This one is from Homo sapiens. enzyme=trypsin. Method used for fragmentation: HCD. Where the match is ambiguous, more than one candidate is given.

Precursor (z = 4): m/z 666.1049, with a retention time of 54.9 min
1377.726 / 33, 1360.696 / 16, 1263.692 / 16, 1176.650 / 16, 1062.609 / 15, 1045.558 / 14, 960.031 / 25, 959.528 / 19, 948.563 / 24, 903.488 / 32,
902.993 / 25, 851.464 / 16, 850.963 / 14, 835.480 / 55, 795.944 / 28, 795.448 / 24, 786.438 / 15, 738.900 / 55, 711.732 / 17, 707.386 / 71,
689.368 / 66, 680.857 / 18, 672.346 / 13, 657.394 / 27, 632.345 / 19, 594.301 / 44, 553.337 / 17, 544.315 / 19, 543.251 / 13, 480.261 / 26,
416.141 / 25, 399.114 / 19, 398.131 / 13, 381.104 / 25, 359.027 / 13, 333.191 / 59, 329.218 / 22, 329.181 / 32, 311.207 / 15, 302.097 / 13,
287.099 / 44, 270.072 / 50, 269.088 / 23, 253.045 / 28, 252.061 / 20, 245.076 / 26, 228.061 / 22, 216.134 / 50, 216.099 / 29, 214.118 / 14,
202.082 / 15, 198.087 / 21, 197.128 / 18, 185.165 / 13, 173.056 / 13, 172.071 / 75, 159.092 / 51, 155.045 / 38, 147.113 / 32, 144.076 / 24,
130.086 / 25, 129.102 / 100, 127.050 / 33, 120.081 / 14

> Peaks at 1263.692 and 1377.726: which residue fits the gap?
The match is asparagine (N): gap 114.034, residue mass 114.043.

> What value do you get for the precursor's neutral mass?
Neutral mass: 2660.390 Da; formula: (m/z − 1.00728) × 4.

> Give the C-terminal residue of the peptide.
K = lysine.

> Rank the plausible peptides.
NGDEISKLSQLVNSNNLKLNFWK - confident

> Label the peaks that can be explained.
129.102 y1-H2O, 172.071 b2, 707.386 y5, 689.368 y11²⁺, 333.191 y2, 738.900 y12²⁺, 835.480 y6, 159.092 imm W, 216.134 SK internal, 270.072 b3-NH3, 287.099 b3, 594.301 y4, 155.045 b2-NH3, 1377.726 y11, 329.181 LSQ internal, 147.113 y1, 903.488 y15²⁺ iso1, 216.099 SQ internal, 795.944 y13²⁺ iso1, 480.261 y3, 245.076 DE internal, 416.141 b4, 960.031 y16²⁺ iso1, 902.993 y15²⁺, 130.086 y1-NH3, 795.448 y13²⁺, 948.563 y7, 144.076 a2, 269.088 b3-H2O, 329.218 ISK internal, 198.087 SQ-H2O internal, 632.345 y10²⁺, 399.114 b4-NH3, 959.528 y16²⁺, 680.857 y11-NH3²⁺, 711.732 y18³⁺, 1263.692 y10, 1360.696 y11-NH3, 851.464 y14-NH3²⁺ iso1, 1176.650 y9, 311.207 ISK-H2O internal, 1062.609 y8, 202.082 NS internal, 786.438 y13-H2O²⁺, 850.963 y14-NH3²⁺, 120.081 imm F, 214.118 VN internal, 173.056 GD internal, 302.097 GDE internal, 398.131 b4-H2O

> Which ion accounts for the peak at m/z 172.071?
The peak at m/z 172.071 comes from b2, that is, the first 2 residues (NG), charge 1+.